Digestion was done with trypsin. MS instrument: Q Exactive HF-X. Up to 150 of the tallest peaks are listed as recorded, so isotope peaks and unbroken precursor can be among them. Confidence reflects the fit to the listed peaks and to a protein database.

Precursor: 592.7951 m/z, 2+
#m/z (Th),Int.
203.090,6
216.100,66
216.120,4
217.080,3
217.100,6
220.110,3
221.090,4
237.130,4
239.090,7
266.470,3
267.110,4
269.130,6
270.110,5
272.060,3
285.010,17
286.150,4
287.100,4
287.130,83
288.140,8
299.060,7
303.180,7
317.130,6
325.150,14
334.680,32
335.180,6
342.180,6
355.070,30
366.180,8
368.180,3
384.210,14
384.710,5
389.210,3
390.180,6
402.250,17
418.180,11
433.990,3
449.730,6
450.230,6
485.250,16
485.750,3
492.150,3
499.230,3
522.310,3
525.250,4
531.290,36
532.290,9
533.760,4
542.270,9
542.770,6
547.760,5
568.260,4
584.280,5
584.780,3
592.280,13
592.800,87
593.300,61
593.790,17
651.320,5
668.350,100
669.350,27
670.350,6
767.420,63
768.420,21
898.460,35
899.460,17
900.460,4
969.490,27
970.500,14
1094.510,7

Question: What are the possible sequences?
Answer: TNAMVHEVQR (99%)

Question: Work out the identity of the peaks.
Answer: 668.350: y5 | 592.800: parent++ | 287.130: b3 | 216.100: b2 | 767.420: y6 | 593.300: parent++ isotope | 531.290: y4 | 898.460: y7 | 334.680: y5++ | 969.490: y8 | 669.350: y5 isotope | 768.420: y6 isotope | 402.250: y3 | 899.460: y7 isotope | 485.250: y8++ | 384.210: y6++ | 970.500: y8 isotope | 418.180: b4 | 542.270: y9++ | 532.290: y4 isotope | 366.180: int. VHE | 303.180: y2 | 670.350: y5 2nd isotope | 449.730: y7++ | 335.180: y5++ isotope | 317.130: int. NAM | 450.230: y7++ isotope | 269.130: b3-H2O | 390.180: a4 | 542.770: y9++ isotope | 384.710: y6++ isotope | 651.320: y5-NH3 | 584.280: parent-NH3++ | 270.110: b3-NH3 | 267.110: int. HE | 533.760: y9-NH3++ | 286.150: y2-NH3 | 900.460: y7 2nd isotope | 485.750: y8++ isotope | 584.780: parent-NH3++ isotope | 499.230: b5-H2O

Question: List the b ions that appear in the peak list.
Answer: b2, b3 and b4.